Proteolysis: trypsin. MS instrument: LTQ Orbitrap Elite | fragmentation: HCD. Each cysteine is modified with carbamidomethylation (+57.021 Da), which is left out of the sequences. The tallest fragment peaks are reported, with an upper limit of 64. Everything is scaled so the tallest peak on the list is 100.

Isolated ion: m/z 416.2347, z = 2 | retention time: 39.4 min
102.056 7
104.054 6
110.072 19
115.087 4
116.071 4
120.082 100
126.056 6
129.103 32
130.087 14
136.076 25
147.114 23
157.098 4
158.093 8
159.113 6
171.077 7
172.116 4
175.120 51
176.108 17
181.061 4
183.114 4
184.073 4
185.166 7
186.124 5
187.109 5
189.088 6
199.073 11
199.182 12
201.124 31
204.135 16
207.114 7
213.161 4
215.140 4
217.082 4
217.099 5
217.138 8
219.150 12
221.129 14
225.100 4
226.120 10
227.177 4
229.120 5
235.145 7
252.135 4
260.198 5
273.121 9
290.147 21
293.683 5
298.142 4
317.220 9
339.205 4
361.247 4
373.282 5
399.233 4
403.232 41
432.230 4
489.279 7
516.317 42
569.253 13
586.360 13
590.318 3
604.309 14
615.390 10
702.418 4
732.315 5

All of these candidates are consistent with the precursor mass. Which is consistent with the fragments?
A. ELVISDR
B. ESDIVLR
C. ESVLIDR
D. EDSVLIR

C, peptide ESVLIDR.

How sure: 99%
Fragment assignments:
102.06: a1
158.09: y1-NH3
175.12: y1
189.09: a2
199.07: b2-H2O
217.08: b2
273.12: y2-NH3
290.15: y2
298.14: b3-H2O
403.23: y3
516.32: y4
615.39: y5
702.42: y6